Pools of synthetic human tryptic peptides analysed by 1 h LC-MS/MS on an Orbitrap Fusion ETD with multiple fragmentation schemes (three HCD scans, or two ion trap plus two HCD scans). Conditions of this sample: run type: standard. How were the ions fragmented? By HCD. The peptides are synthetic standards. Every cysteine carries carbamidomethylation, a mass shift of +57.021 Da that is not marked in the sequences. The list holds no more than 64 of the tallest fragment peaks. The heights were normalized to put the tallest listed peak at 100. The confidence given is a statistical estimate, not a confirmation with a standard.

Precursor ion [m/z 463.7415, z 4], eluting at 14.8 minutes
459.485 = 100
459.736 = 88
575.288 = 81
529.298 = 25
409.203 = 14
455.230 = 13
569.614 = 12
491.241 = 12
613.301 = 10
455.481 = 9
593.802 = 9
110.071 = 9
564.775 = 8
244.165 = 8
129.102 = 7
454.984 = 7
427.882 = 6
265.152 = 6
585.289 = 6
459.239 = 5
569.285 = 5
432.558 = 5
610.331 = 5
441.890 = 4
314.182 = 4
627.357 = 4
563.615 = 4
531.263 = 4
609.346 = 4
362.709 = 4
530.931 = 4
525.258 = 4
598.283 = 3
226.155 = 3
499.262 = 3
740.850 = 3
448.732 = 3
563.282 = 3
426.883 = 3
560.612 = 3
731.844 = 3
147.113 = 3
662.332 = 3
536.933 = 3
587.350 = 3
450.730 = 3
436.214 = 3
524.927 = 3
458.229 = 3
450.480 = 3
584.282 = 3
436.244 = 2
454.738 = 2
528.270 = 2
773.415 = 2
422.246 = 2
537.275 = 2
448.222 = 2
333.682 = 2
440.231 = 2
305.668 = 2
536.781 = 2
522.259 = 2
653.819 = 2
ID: KPRASSPFSNNHPSTPK
Confidence in the match: high, 99%
Modified residues: none | Chemical formula: C80H126N26O25 | Calculated monoisotopic mass: 1850.9387 Da | Precursor neutral mass: 1850.937 Da
Labelled peaks:
147.113: y1
244.165: y2
529.298: y5
265.152: y5²⁺
333.682: y6²⁺
491.241: y9²⁺
564.775: y10²⁺
613.301: y11²⁺
409.203: y11³⁺
575.288: y16³⁺
226.155: b2
627.357: b6
314.182: b6²⁺
362.709: b7²⁺
436.244: b8²⁺
536.781: b10²⁺
593.802: b11²⁺
662.332: b12²⁺
441.890: b12³⁺
536.933: b15³⁺
569.285: b16³⁺
129.102: y1-H2O
609.346: b6-H2O
610.331: b6-NH3
305.668: b6-NH3²⁺
528.270: b10-NH3²⁺
585.289: b11-NH3²⁺
653.819: b12-NH3²⁺
459.239: precursor-H2O⁴⁺
459.485: precursor-NH3⁴⁺
499.262: internal-PRASS
110.071: H immonium
459.736: precursor-NH3⁴⁺ 13C